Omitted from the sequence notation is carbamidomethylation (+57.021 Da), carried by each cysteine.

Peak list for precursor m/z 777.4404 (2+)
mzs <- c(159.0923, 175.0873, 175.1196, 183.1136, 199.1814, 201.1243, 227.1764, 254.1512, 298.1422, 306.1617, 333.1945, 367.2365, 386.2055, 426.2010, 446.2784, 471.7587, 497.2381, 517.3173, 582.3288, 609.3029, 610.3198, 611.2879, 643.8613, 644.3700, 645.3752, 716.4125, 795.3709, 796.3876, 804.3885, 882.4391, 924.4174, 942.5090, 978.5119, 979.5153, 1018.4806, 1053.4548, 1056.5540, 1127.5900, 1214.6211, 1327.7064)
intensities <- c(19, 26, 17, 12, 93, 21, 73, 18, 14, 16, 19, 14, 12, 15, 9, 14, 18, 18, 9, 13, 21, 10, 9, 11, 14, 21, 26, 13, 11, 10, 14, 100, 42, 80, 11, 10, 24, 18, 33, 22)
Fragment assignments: y8 at 942.5090; a2 at 199.1814; b2 at 227.1764; y11 at 1214.6211; y9 at 1056.5540; y12 at 1327.7064; int PEAQAL at 610.3198; int LS at 201.1243; y6 at 716.4125; imm. W at 159.0923; y2 at 333.1945; int PEAQA at 497.2381; y10 at 1127.5900; y4 at 517.3173; int PEAQ at 426.2010; y8^2+ at 471.7587; int PEA at 298.1422; y5 at 645.3752; int LS-H2O at 183.1136; int LSAN at 386.2055; y3 at 446.2784
Putative peptide: LILSANPEAQALWK (99%)
Modifications: none; Calculated mass: 1552.8613 Da; Mass error: +3.2 ppm; Share of listed intensity explained: 62%; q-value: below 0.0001; Protein: Galectin-3-binding protein (LOC113939239, A0A6J2FLH2); Species: Zalophus californianus; Order not fixed by the main ion series: P7-E8, W13-K14
Looks chimeric with: AFVHWYVGEGMEEGEFSEAR (3+), giving y1 at 175.1196; y5 at 609.3029; y7 at 795.3709; b6 at 804.3885; y9 at 1053.4548

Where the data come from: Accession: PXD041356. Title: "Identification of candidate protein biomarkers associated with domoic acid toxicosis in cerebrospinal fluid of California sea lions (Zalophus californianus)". The specimen is from Zalophus californianus. Proteomics of cerebrospinal fluid from stranded California sea lions to find candidate biomarkers of domoic acid toxicosis. Animals were grouped as acute toxicosis (n=8), chronic toxicosis (n=19) or no toxicosis (n=13), with 40 post-mortem CSF samples analysed label-free. Sample details: material: cerebrospinal fluid; setting: stranded animals in rehabilitation, collected post-mortem. Enzyme used for proteolysis: trypsin. For these measurements the instrument was Orbitrap Fusion Lumos.